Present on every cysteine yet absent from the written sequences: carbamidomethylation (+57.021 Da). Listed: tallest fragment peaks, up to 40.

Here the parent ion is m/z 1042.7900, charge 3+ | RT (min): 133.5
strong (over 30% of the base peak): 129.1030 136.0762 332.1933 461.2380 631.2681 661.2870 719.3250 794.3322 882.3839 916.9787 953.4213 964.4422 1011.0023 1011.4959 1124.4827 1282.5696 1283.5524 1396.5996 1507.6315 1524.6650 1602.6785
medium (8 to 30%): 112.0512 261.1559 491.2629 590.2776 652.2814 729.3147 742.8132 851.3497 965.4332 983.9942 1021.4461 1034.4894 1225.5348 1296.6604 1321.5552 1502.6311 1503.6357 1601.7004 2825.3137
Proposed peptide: YCGHLYGLGSGSSYVQNGTGNAYEEEANK with an M+1 precursor, probability 90%
Modified residues: only the fixed ones
Molecular formula: C133H193N37O49S
Monoisotopic mass: 3124.3469 Da
Matched intensity: 69%
Backbone bonds with an ion: 18 of 28
Source protein: CCR4-NOT transcription complex subunit 7 (CNOT7, Q9UIV1)
Location: 255-283
Order taken from the database: Y1-L5, S10-Y14, G20-N21, N28-K29
Identified fragments: 261.1559 (y(2)), 332.1933 (y(3)), 461.2380 (y(4)), 590.2776 (y(5)), 719.3250 (y(6)), 882.3839 (y(7)), 953.4213 (y(8)), 1124.4827 (y(10)), 1225.5348 (y(11)), 1282.5696 (y(12)), 1396.5996 (y(13)), 1524.6650 (y(14)), 631.2681 (b(5)), 794.3322 (b(6)), 851.3497 (b(7)), 964.4422 (b(8)), 1021.4461 (b(9)), 1502.6311 (b(14)), 1601.7004 (b(15)), 129.1030 (y(1)-H2O), 1507.6315 (y(14)-NH3), 1321.5552 (b(13)-H2O), 661.2870 (b(13)-H2O++), 742.8132 (b(14)-H2O++), 136.0762 (immonium Y), 1503.6357 (b(14) isotope)

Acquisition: Species sampled: Homo sapiens. Conditions of this sample: material: cells; extract: HLA class I bound peptides (immunoprecipitation); fraction: SCX fraction 3. Fragmentation mode: HCD.